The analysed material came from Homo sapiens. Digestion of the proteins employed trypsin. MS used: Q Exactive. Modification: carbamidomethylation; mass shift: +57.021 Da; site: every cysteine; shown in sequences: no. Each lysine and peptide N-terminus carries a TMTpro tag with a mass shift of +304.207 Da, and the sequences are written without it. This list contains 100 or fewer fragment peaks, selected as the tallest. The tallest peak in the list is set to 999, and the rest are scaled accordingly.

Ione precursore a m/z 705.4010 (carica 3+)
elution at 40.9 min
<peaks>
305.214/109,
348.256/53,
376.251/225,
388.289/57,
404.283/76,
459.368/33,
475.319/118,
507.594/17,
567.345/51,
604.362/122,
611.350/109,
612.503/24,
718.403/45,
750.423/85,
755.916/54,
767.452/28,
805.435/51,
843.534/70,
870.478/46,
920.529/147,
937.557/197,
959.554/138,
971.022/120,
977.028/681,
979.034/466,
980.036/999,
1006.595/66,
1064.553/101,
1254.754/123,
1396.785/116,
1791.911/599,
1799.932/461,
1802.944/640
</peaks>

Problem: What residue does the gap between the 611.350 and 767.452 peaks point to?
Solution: Between the peaks lies a gap of 156.102, matching arginine (R), for which the residue mass is 156.101.

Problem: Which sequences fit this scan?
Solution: AVENSSTAIGIRCK
Confidence: very high
Also possible: none

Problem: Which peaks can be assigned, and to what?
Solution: 305.214 (whole tag), 348.256 (a1), 376.251 (b1), 475.319 (b2), 604.362 (b3), 611.350 (y2), 718.403 (b4), 750.423 (y3-NH3), 755.916 (y11^2+), 767.452 (y3), 805.435 (b5), 920.529 (y5-NH3), 937.557 (y5), 1064.553 (b8), 1396.785 (y10)

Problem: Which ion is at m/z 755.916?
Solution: m/z 755.916: y11^2+, the last 11 residues (NSSTAIGIRCK), charge 2+.

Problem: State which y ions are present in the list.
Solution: y2, y3, y5, y10 and y11.

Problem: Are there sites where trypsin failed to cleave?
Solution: 1 altogether: after R12.